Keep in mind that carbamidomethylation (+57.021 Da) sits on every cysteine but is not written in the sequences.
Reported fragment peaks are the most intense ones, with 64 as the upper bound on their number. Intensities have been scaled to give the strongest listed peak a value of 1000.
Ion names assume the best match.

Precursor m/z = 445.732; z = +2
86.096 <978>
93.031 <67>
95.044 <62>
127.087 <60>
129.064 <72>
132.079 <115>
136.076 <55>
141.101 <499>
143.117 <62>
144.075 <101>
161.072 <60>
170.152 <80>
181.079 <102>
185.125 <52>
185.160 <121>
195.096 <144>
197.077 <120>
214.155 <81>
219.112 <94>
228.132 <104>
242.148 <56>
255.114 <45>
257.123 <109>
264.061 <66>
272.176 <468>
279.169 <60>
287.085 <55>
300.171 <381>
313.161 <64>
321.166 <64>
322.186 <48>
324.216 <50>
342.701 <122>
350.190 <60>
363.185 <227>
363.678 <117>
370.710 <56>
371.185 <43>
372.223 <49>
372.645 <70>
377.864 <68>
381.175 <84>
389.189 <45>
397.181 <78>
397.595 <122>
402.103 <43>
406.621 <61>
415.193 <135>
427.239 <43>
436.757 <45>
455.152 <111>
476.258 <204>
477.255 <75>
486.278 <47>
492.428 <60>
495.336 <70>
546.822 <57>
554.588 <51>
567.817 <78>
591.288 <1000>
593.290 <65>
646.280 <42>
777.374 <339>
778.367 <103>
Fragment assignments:
363.19	y3
476.26	y4
591.29	y5
777.37	y6
389.19	y6^2
300.17	b2
415.19	b3
397.18	b3-H2O
272.18	a2
86.10	imm. L/I
Likeliest peptide: LWDIGMR
How sure: 80%
Measured neutral mass: 889.449 Da

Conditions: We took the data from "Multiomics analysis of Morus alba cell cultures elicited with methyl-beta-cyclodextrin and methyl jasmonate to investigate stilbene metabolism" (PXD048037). Material from Morus alba was analysed. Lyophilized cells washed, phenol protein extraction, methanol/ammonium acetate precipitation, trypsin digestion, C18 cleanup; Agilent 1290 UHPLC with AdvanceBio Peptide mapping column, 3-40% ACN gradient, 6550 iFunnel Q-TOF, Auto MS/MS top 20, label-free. Experimental condition: material: suspension culture cells; extract: total protein, phenol extraction, tryptic digest. Enzyme: trypsin. MS instrument: 6550 iFunnel Q-TOF LC/MS | fragmentation: CID.